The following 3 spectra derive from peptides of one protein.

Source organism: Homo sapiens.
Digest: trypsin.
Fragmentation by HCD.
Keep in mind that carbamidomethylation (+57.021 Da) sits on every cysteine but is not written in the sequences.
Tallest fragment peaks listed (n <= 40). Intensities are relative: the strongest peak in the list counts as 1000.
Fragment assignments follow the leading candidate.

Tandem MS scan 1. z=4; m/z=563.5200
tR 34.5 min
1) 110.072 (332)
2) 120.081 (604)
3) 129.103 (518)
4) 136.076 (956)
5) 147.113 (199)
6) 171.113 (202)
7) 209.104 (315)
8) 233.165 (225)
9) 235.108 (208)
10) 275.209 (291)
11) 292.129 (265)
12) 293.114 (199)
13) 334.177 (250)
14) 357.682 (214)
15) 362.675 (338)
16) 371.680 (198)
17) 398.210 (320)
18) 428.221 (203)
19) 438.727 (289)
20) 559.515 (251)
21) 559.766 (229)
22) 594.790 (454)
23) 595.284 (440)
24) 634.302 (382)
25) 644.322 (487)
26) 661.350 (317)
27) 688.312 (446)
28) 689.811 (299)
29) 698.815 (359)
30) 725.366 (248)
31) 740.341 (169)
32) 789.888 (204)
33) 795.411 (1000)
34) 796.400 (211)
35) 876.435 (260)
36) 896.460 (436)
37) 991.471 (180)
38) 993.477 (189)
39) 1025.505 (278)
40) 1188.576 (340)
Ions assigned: y1 +K (147.113), y2 +K (275.209), y5 +EQE (661.350), y7 +SQ (876.435), y7 2+ (438.727), y8 +D (991.471), y10 2+ +FE (634.302), y11 2+ +E (698.815), b2 +HA (209.104), b5 +EEK (595.284), b6 2+ +F (371.680), b7 2+ +I (428.221), b11 2+ (688.312), y1-H2O (129.103), y5-NH3 (644.322), y11-H2O 2+ (689.811), b6-H2O 2+ (362.675), Imm-H (110.072), Imm-F (120.081)
ID: HAEEKFIEFEDSQEQEKK - 99%

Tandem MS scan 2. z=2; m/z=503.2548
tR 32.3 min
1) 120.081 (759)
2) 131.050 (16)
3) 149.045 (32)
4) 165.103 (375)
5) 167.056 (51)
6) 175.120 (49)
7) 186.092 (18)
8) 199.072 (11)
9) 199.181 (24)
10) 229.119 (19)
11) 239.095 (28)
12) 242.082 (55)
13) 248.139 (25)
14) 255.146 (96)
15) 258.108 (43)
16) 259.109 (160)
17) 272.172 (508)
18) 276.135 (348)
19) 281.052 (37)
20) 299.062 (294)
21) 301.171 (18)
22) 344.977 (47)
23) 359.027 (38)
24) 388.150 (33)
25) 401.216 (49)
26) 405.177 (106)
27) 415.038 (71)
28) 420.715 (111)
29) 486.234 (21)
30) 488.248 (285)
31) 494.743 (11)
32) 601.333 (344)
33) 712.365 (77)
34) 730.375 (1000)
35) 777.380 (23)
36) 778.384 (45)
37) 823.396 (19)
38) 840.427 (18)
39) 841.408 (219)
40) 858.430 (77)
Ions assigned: y1 +R (175.120), y2 +P (272.172), y3 +Q(+0.98) (401.216), y4 +S (488.248), y5 +L (601.333), y5 2+ (301.171), y6 +E (730.375), y7 +Q (858.430), b2 +FQ (276.135), b3 +E (405.177), y2-NH3 (255.146), y6-H2O (712.365), y7-H2O (840.427), y7-NH3 (841.408), y7-H2O 2+ (420.715), b2-NH3 (259.109), b3-NH3 (388.150), a2 (248.139), parent-NH3 2+ (494.743), internal QE (258.108), Imm-F (120.081)
ID: FQELSQ(+0.98)PR - 99%

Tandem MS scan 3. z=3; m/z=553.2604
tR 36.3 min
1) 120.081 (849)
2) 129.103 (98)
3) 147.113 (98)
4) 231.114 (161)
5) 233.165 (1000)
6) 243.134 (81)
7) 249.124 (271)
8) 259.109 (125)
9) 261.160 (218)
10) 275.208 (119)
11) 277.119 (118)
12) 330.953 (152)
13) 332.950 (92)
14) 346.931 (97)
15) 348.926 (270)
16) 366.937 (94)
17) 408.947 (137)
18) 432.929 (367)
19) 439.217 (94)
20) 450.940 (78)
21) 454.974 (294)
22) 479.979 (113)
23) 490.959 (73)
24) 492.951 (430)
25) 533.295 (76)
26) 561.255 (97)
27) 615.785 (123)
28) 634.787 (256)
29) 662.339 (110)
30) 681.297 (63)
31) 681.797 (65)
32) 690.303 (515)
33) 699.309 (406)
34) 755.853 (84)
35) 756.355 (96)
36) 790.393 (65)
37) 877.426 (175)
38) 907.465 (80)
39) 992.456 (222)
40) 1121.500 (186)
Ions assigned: y1 +K (147.113), y2 +K (275.208), y4 +Q(+0.98)E (533.295), y5 +E (662.339), y6 +Q (790.393), y7 +S (877.426), y7 2+ (439.217), y8 +D (992.456), y9 +E (1121.500), y9 2+ (561.255), y10 2+ +F (634.787), y11 2+ +E (699.309), y12 2+ +I (755.853), b2 +FI (261.160), y1-H2O (129.103), y11-H2O 2+ (690.303), a2 (233.165), internal IE (243.134), internal EF-CO (249.124), internal EF-H2O (259.109), internal EF (277.119), Imm-F (120.081), y12 2+ M+1 (756.355)
ID: FIEFEDSQEQ(+0.98)EKK - 99%

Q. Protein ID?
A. C-Jun-amino-terminal kinase-interacting protein 4 (SPAG9, O60271).

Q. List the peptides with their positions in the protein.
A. HAEEKFIEFEDSQEQEKK (98-115), FIEFEDSQEQEKK (103-115), FQELSQPR (234-241).

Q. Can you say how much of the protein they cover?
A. 2%, that is 26 of 1321 residues.